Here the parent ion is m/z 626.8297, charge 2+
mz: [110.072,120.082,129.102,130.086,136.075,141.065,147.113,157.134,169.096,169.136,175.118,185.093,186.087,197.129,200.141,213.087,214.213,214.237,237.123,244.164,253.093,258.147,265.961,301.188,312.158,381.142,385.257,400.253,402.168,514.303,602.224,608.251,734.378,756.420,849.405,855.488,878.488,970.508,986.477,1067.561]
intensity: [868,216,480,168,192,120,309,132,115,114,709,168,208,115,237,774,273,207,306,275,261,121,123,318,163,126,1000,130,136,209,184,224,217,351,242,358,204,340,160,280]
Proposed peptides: {"ANPDVEINVGPK": "99%"}
Modifications: none | Calculated mass: 1251.6459 Da | Precursor error: -0.9 ppm | Bond coverage: 9 of 11 | From protein: F420H(2)-dependent quinone reductase Rv1261c (Rv1261c, P9WP13) | Species: Mycobacterium tuberculosis | Observed mass: 1251.645 Da | Order not fixed by the main ion series: A1-N2, E6-I7
Explained peaks: 147.113 is y1, 244.164 is y2, 301.188 is y3, 400.253 is y4, 514.303 is y5, 756.420 is y7, 855.488 is y8, 970.508 is y9, 1067.561 is y10, 186.087 is b2, 129.102 is y1-H2O, 130.086 is y1-NH3, 381.142 is b4-NH3

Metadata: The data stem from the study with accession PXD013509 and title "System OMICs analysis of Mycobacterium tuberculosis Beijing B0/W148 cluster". The sample was prepared from Mycobacterium tuberculosis. Experimental condition: material: cells; medium: Middlebrook 7H9 with OADC; extract: whole-cell lysate, in-gel trypsin digest. Digestion protease: trypsin. The experiment used Q Exactive as its mass spectrometer.